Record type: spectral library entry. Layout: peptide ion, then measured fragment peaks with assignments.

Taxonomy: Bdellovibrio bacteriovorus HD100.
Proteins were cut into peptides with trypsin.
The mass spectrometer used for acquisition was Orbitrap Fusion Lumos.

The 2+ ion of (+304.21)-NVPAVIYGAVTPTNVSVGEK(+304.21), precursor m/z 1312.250
205.340   4
211.961   4
226.774   5
226.798   8
226.810   34
226.827   100
226.853   5
226.865   4
230.170   5
267.420   4
305.215   4 <tag ion>
388.285   5
419.256   47 <b(1)>
429.727   4
451.319   15 <y(1)>
477.037   5
490.329   27 <a(2)>
518.325   57 <b(2)>
580.360   6 <y(2)>
637.382   40 <y(3)>
672.375   4
686.416   14 <b(4)>
736.451   9 <y(4)>
745.389   6
757.492   6 <a(5)>
785.480   25 <b(5)>
823.483   21 <y(5)>
884.626   4
898.566   26 <b(6)>
922.549   5 <y(6)>
1061.627   8 <b(7)>
1156.015   4
1189.692   9 <b(9)>
1234.699   25 <y(9)>
1288.765   5 <b(10)>
1289.761   15
1335.731   10 <y(10)>
1389.812   9 <b(11)>
1563.884   7
1726.926   5
1883.975   4
2086.935   4
2107.183   7
2467.416   4
Est. probability: 0.99

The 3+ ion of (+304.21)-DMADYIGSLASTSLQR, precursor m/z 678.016
136.075   37 <Imm-Y>
226.813   9
226.829   14
227.102   7
230.170   3
240.133   4 <IGS-H2O internal>
244.091   3
258.145   4 <IGS internal>
286.152   3 <y(2)-NH3>
305.214   3 <tag ion>
330.704   2
369.177   3
376.252   4
395.224   7
410.732   3
416.262   3 <y(3)>
420.241   11 <b(1)>
433.273   3
439.242   3
450.708   4
451.320   8
484.248   4
503.294   8 <y(4)>
507.249   3
507.293   6
508.340   3
529.202   2
546.356   9
551.279   7 <b(2)>
565.331   4
604.341   9 <y(5)>
620.375   4
622.316   9 <b(3)>
660.401   11
664.361   4
691.372   33 <y(6)>
737.345   100 <b(4)>
744.398   5 <y(7)-H2O>
750.421   4
762.409   43 <y(7)>
789.443   34
802.916   2
859.935   3
860.431   8
868.946   4
872.411   9 <a(5)>
875.494   5 <y(8)>
900.408   59 <b(5)>
902.530   4
924.461   3
924.963   4
962.518   8 <y(9)>
1001.538   8 <y(10)-H2O>
1013.492   5 <b(6)>
1016.569   10
1019.546   31 <y(10)>
1070.511   3 <b(7)>
1091.593   3
1129.655   3
1132.626   2 <y(11)>
1139.535   9 <b(8)-H2O>
1157.547   2 <b(8)>
1190.667   3
1191.672   3
Est. probability: 0.99

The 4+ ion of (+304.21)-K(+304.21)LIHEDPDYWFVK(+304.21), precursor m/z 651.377
159.091   33 <Imm-W>
201.123   7
213.087   10 <DP internal>
219.149   6
226.818   27
230.170   9
269.124   17
289.134   3
305.214   9 <tag ion>
306.160   6
328.115   5 <DPD internal>
343.711   5
344.213   6
354.213   5
367.587   7 <b(4)+++>
369.263   6 <b(1)++>
382.137   6 <HED internal>
382.208   6
410.599   8 <b(5)+++>
425.803   13 <b(2)++>
448.942   63 <b(6)+++>
451.320   100 <y(1)>
482.345   27 <b(3)++>
490.296   5
491.294   12
519.635   79 <b(8)+++>
550.388   71 <y(2)>
550.875   19 <b(4)++>
564.658   23
566.300   32
592.341   12
615.396   20 <b(5)++>
627.019   7
672.910   77 <b(6)++>
692.404   6
697.457   49 <y(3)>
701.887   4
702.389   6
703.431   4
720.400   46
750.487   4
778.950   51 <b(8)++>
781.482   4
800.503   4
846.479   15
860.480   27 <b(9)++>
874.472   4
883.539   9 <y(4)>
933.233   2
939.517   3
940.026   5
953.520   3 <b(10)++>
954.018   4 <b(10)++ isotope>
963.688   6 <b(3)>
978.574   2
988.517   16
1039.632   3
1101.603   4
1183.676   3
1187.684   2
1188.682   4
1189.693   5
1344.814   2 <b(6)>
1901.284   2
Est. probability: 0.99

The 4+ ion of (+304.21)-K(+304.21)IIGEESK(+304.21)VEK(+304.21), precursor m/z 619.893
207.851   5
226.814   49
226.830   41
230.169   32
233.180   10
305.215   17 <tag ion>
319.728   4
323.225   6
355.265   5
360.120   6
369.261   30 <b(1)++>
388.287   12
406.262   6
425.802   18 <b(2)++>
430.771   5
451.319   51 <y(1)>
480.285   5
482.345   11 <b(3)++>
491.292   14
539.628   5
546.353   6
580.361   10 <y(2)>
592.346   14
600.379   9
674.416   8
676.413   9
679.428   20 <y(3)>
725.116   15
772.478   58
772.808   100
813.976   16 <y(9)++>
833.571   7 <b(2)-NH3>
848.969   10
851.491   7
868.536   6
870.524   8 <y(10)++>
910.526   11
935.562   6
936.562   6
1077.645   43
1079.646   28
1080.651   41
1083.663   47
1994.146   11
2011.195   8
2278.781   6
Est. probability: 0.99

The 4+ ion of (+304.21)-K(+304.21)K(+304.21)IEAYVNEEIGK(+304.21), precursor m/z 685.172
215.139   2
226.822   15
230.170   9
232.177   2
233.182   3
239.095   2
244.093   4 <NE internal>
305.215   7 <tag ion>
341.018   2
355.070   5
356.069   4
359.028   8
373.136   5 <NEE internal>
388.288   5
390.304   2
418.299   7
428.306   4 <b(3)+++>
429.089   4
430.090   8
451.320   20 <y(1)>
471.319   12 <b(4)+++>
494.999   19 <b(5)+++>
508.342   100 <y(2)>
540.022   19
549.354   40 <b(6)+++>
582.377   23 <b(7)+++>
620.390   25 <b(8)+++>
621.426   40 <y(3)>
663.405   29 <b(9)+++>
701.079   8
706.414   17 <b(10)+++>
706.753   27 <b(10)+++ isotope>
741.995   11 <b(5)++>
745.967   5
750.468   13 <y(4)>
795.499   6
809.531   8
823.526   19 <b(6)++>
859.849   8
861.512   6
873.059   11 <b(7)++>
879.510   6 <y(5)>
917.550   4
930.082   8 <b(8)++>
951.588   4
952.590   6
979.060   5
993.554   9 <y(6)>
994.599   5 <b(9)++>
995.107   8 <b(9)++ isotope>
1004.530   3
1037.117   3
1045.129   2
1050.619   3 <b(10)-NH3++>
1059.124   11 <b(10)++>
1092.619   2 <y(7)>
1140.725   3
1207.746   3
1208.734   11
1209.209   4
1210.743   11
1211.753   13
1212.754   14
1214.758   11
Est. probability: 0.99